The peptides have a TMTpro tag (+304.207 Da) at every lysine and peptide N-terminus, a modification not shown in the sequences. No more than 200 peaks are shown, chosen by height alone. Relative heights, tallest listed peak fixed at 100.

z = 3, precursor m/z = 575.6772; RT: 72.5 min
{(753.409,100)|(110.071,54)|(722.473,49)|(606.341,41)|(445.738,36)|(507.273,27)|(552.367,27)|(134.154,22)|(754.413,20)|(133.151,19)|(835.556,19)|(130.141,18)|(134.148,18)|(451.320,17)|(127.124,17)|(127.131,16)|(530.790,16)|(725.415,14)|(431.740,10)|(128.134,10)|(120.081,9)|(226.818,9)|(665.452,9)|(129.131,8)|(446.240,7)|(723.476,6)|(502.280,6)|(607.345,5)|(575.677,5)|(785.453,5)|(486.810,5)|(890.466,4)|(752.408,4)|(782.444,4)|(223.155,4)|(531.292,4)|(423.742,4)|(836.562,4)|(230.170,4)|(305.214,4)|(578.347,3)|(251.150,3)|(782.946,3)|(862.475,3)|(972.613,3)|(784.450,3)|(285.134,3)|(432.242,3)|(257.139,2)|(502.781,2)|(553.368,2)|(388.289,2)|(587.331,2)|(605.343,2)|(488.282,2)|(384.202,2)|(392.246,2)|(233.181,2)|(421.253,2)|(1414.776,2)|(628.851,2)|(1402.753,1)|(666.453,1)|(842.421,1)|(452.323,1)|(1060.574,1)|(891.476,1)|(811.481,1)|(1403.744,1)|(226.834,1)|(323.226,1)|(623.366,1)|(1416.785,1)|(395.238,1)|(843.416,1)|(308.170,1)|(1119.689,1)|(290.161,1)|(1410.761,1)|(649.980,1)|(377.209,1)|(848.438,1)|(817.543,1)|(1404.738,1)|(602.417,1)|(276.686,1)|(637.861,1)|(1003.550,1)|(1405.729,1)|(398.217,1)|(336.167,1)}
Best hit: SDVFHLGLTK
Conf.: secure
Runners-up: none
PTMs: only the fixed ones
Calculated monoisotopic mass: 1724.0118 Da
Precursor error: -1.2 ppm
Matched intensity: 90%
Measured neutral mass: 1724.010 Da
Labelled peaks: 110.071 imm H, 120.081 imm F, 127.124 reporter ion, 127.131 reporter ion, 128.134 reporter ion, 129.131 reporter ion, 130.141 reporter ion, 133.151 reporter ion, 134.148 reporter ion, 134.154 reporter ion, 223.155 internal HL-CO, 251.150 internal HL, 257.139 internal FH-CO, 276.686 y2 2+, 285.134 internal FH, 305.214 intact tag, 308.170 internal HLG, 384.202 internal VFH, 392.246 b1, 398.217 internal FHL, 421.253 internal HLGL, 445.738 b5 2+, 446.240 b5 2+ isotope, 451.320 y1, 452.323 y1 isotope, 486.810 y6 2+, 502.280 b6 2+, 502.781 b6 2+ isotope, 507.273 b2, 530.790 b7 2+, 531.292 b7 2+ isotope, 552.367 y2, 553.368 y2 isotope, 575.677 parent 3+, 578.347 a3, 587.331 b8 2+, 606.341 b3, 607.345 b3 isotope, 628.851 b9-H2O 2+, 637.861 b9 2+, 665.452 y3, 666.453 y3 isotope, 722.473 y4, 723.476 y4 isotope, 725.415 a4, 753.409 b4, 754.413 b4 isotope, 817.543 y5-H2O, 835.556 y5, 836.562 y5 isotope, 862.475 a5, 890.466 b5, 891.476 b5 isotope, 972.613 y6, 1003.550 b6, 1060.574 b7, 1119.689 y7

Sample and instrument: The proteins were cleaved with trypsin. Instrument: Orbitrap Fusion Lumos.